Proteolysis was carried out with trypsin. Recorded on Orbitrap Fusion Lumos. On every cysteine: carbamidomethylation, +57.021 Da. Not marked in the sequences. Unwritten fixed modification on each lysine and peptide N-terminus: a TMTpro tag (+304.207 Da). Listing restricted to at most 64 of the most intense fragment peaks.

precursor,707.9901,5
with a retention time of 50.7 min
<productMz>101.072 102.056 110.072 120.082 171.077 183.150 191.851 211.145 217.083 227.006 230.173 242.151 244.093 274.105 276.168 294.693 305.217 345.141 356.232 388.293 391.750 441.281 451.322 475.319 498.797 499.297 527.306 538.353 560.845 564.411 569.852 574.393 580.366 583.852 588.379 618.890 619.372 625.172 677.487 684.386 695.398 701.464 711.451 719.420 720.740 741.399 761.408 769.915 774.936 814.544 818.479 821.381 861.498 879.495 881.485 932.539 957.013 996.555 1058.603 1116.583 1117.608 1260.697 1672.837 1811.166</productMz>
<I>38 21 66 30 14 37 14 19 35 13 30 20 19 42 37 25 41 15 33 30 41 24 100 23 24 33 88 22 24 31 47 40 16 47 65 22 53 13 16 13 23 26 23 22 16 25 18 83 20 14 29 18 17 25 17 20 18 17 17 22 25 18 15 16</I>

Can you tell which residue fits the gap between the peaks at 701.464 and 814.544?
Observed 113.080, residue mass 113.084, matched to leucine or isoleucine (L/I).

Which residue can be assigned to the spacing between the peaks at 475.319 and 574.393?
They sit 99.074 apart, and that matches valine (V) (residue mass 99.068).

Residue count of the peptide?
28 residues in total.

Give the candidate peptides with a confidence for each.
* AVVHAVDGIAENGIQPLSSSEVDELIHK (90%)

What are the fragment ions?
101.072 is Imm-Q, 102.056 is Imm-E, 110.072 is Imm-H, 183.150 is internal PL-CO, 211.145 is internal PL, 217.083 is internal SE, 242.151 is internal IQ, 244.093 is internal EN, 294.693 is y2++, 305.217 is tag ion, 356.232 is b4++, 391.750 is b5++, 441.281 is b6++, 451.322 is y1, 475.319 is b2, 498.797 is b7++, 527.306 is b8++, 574.393 is b3, 583.852 is b9++, 588.379 is y2, 619.372 is b10++, 701.464 is y3, 711.451 is b4, 814.544 is y4, 879.495 is y13++, 881.485 is b15-NH3++, 1058.603 is y6, 1116.583 is b20-H2O++